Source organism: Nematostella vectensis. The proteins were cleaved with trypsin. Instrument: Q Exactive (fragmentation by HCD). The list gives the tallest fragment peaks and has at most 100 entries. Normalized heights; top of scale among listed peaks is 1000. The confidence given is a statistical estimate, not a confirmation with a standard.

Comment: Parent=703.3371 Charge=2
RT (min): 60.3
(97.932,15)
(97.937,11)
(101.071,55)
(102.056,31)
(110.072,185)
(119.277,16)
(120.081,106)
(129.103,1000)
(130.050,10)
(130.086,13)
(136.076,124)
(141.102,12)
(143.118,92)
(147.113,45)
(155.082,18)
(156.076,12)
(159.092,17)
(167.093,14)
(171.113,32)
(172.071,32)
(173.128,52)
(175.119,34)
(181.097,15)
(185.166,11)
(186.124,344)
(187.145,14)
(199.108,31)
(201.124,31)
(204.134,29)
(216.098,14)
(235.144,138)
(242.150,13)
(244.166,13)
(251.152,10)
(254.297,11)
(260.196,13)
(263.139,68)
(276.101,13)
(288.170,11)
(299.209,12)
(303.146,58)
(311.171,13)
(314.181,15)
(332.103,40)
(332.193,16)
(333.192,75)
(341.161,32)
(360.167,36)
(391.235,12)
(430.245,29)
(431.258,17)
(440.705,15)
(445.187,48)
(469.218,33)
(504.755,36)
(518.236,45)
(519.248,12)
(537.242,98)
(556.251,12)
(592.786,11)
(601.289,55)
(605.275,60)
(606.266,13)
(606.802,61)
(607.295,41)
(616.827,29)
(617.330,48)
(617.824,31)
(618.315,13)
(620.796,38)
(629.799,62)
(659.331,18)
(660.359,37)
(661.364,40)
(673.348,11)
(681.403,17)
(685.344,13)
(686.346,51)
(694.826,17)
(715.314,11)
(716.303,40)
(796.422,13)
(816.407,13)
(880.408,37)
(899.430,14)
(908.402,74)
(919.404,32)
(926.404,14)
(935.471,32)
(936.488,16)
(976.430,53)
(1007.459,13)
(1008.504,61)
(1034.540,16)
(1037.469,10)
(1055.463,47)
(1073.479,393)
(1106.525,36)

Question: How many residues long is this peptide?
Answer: Residues: 13.

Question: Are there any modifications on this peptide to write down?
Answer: No, none to report.

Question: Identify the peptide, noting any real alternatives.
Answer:
1. FGKPGWQSGTGHF	very high, 99%

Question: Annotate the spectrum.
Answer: 101.071 imm. Q; 110.072 imm. H; 120.081 imm. F; 159.092 imm. W; 216.098 int GTG; 303.146 y2; 333.192 b3; 341.161 int PGW; 360.167 y3; 430.245 b4; 469.218 int PGWQ; 518.236 y5; 537.242 y10++; 556.251 int PGWQS; 601.289 y11++; 620.796 b12++; 629.799 y12++; 673.348 b6; 694.826 precursor-NH3++; 715.314 y7-H2O; 716.303 y7-NH3; 919.404 y8; 976.430 y9; 1055.463 y10-H2O; 1073.479 y10

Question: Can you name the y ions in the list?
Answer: y2, y3, y5, y8, y9, y10, y11 and y12.

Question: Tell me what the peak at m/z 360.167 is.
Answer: m/z: 360.167 | Ion: y3 | Description: the last 3 residues (GHF), charge 1+

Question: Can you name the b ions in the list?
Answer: b3, b4, b6 and b12.

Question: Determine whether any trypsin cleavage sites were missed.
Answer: The peptide contains none.